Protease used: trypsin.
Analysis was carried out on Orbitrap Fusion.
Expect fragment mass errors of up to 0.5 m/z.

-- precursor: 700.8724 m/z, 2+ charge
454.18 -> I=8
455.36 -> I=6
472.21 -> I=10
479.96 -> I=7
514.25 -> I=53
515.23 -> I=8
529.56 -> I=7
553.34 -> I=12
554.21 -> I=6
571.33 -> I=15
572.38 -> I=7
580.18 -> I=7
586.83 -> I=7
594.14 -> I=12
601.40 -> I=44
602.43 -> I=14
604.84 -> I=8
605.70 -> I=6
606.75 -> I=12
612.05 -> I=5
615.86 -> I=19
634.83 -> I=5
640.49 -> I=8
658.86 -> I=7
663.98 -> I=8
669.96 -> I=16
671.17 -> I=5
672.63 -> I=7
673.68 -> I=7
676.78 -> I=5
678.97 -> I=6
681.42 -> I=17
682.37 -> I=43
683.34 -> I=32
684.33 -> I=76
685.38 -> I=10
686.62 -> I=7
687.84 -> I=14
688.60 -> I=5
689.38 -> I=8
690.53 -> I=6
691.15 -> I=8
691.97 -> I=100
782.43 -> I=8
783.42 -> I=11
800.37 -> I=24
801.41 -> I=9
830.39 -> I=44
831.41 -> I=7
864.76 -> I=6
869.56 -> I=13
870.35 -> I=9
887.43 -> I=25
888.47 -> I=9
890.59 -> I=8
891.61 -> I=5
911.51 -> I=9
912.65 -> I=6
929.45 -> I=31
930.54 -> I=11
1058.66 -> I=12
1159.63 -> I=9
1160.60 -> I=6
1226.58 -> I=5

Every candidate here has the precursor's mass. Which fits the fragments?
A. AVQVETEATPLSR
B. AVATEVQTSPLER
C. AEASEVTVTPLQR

AVATEVQTSPLER, choice B.

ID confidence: almost certain, 99%
Matched peaks: 691.97 -> prec-H2O 2+, 514.25 -> y4, 830.39 -> y7, 601.40 -> y5, 929.45 -> y8, 887.43 -> b9, 800.37 -> b8, 615.86 -> y11 2+, 681.42 -> b7-H2O, 571.33 -> b6, 602.43 -> y5 iso1, 1058.66 -> y9, 553.34 -> b6-H2O, 783.42 -> b8-NH3, 930.54 -> y8 iso1, 472.21 -> b5, 801.41 -> b8 iso1, 888.47 -> b9 iso1, 1159.63 -> y10, 911.51 -> y8-H2O, 782.43 -> b8-H2O, 454.18 -> b5-H2O, 515.23 -> y4 iso1, 572.38 -> b6 iso1, 831.41 -> y7 iso1, 1160.60 -> y10 iso1, 912.65 -> y8-H2O iso1, 1226.58 -> b12